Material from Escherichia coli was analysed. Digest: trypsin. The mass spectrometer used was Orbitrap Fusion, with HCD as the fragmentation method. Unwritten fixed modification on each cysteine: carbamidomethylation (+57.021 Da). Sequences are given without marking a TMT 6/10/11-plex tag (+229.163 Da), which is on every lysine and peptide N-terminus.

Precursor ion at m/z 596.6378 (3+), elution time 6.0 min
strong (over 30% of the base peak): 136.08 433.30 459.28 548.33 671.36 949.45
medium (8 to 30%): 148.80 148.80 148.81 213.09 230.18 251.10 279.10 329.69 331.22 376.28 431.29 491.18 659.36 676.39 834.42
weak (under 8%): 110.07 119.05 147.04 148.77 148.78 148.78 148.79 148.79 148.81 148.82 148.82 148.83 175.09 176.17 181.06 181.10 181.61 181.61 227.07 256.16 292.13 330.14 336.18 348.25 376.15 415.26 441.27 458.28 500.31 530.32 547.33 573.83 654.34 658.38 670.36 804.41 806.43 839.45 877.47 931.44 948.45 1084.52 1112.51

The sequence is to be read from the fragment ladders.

The precursor m/z of 596.6378 at charge 3+ translates to a neutral mass of 1786.892 Da.

y ions: C-terminus first, starting mass water plus a proton (19.018):
y1 376.28: +357.26 = K(+229.16)
y2 433.30: +57.02 = G
y3 548.33: +115.03 = D
y4 676.39: +128.06 = Q
y5 839.45: +163.06 = Y
MH+ - last y ion: 948.45 = a stretch that the mass alone does not identify

The b ions, taken from the N-terminus, build up from a proton (1.007):
b1 331.22: +330.21 = T with the terminal +229.16
b2 459.28: +128.06 = Q
b4 671.36: +212.08 = a gap that could be D + P
b5 834.42: +163.06 = Y
b6 949.45: +115.03 = D
b7 1112.51: +163.06 = Y

Combined: TQ[gap 212.08]YDYQDGK. These steps give only the mass of each gap.

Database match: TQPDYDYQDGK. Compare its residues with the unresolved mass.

212.08 Da is PD, whose residues add up to 212.080.
Total: 1786.878 Da calculated, 1786.892 Da from the precursor.

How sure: 0.99
Annotated peaks:
b6: 949.45
Y immonium: 136.08
y3: 548.33
y2: 433.30
b2: 459.28
b4: 671.36
y4: 676.39
y4-NH3: 659.36
internal DY-CO: 251.10
b1: 331.22
internal PD: 213.09
y1: 376.28
y4-H2O^2: 329.69
b5: 834.42
internal DY: 279.10
a2: 431.29
b7: 1112.51
b2-H2O: 441.27
internal YQ: 292.13
y5: 839.45
y3-H2O: 530.32
b6-H2O: 931.44
a7: 1084.52
y4-H2O: 658.38
a5: 806.43
b4-NH3: 654.34